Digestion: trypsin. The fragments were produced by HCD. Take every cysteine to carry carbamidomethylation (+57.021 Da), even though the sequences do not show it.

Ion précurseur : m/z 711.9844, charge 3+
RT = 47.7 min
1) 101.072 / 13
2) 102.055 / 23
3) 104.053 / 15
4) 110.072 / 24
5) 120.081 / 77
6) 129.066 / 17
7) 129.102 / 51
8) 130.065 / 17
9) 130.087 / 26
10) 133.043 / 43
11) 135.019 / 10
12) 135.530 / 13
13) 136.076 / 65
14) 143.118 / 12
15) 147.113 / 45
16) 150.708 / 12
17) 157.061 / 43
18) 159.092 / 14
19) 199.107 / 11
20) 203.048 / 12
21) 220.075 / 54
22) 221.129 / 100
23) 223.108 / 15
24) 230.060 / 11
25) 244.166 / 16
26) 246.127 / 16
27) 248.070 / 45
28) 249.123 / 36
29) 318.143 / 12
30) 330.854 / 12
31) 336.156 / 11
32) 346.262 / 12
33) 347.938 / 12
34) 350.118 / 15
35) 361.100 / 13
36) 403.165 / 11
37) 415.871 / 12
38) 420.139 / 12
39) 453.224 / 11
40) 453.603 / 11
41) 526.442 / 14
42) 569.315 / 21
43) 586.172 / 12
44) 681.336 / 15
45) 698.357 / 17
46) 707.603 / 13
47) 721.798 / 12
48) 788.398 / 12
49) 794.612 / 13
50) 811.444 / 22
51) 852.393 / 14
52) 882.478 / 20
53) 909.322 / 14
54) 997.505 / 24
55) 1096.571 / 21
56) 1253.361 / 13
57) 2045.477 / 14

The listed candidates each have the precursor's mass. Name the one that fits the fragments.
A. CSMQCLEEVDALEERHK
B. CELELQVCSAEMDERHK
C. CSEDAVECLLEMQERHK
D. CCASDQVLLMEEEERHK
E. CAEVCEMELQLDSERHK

Answer: A (CSMQCLEEVDALEERHK). b and y ions with a match: 9 for A, 3 for B, 3 for C, 3 for D and 2 for E.

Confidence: very strong
Assignments: 101.072 -> imm. Q, 102.055 -> imm. E, 104.053 -> imm. M, 110.072 -> imm. H, 129.102 -> y1-18, 130.087 -> y1-17, 133.043 -> a1, 147.113 -> y1, 220.075 -> a2, 230.060 -> b2-18, 248.070 -> b2, 361.100 -> b3-18, 403.165 -> int(CLE), 420.139 -> int(MQC), 569.315 -> y4, 681.336 -> y5-17, 698.357 -> y5, 811.444 -> y6, 882.478 -> y7, 909.322 -> b7, 997.505 -> y8, 1096.571 -> y9